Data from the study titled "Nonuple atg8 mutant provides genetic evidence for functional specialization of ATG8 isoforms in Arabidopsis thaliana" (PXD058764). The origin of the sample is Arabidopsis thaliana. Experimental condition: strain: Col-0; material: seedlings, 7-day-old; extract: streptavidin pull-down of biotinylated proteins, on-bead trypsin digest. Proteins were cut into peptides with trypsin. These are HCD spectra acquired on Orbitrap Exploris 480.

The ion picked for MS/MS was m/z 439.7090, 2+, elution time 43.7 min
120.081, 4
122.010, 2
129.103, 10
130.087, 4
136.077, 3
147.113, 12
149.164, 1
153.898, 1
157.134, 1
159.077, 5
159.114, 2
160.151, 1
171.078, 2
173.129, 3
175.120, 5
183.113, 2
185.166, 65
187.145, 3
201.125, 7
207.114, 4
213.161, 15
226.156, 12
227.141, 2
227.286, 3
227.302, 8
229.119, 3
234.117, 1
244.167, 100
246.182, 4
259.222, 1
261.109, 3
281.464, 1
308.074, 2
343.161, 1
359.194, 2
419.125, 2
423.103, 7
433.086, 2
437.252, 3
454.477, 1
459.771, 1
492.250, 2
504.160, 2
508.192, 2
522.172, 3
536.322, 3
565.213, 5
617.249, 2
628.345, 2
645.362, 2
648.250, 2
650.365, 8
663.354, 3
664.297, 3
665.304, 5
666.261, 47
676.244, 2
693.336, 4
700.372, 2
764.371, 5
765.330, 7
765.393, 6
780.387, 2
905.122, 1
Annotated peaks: 147.11 is y1 +K; 244.17 is y2 +P; 359.19 is y3 +D; 508.19 is y4 +C[Methylthio]; 565.21 is y5 +G; 666.26 is y6 +T; 765.33 is y7 +V; 213.16 is b2 +IV; 129.10 is y1-H2O; 130.09 is y1-NH3; 226.16 is y2-H2O; 227.14 is y2-NH3; 648.25 is y6-H2O; 617.25 is b6-H2O; 185.17 is a2; 159.08 is internal TG; 173.13 is internal VT-CO; 183.11 is internal VT-H2O; 201.13 is internal VT; 308.07 is internal TGC[Methylthio]; 423.10 is internal TGC[Methylthio]D
Leading candidate: IVTGC[Methylthio]DPK (99%)
Formula: C36H63N9O12S2
Calculated mass: 877.4038 Da
Share of listed intensity explained: 72%
Cleavages seen: 7 of 7
Neutral mass: 877.403 Da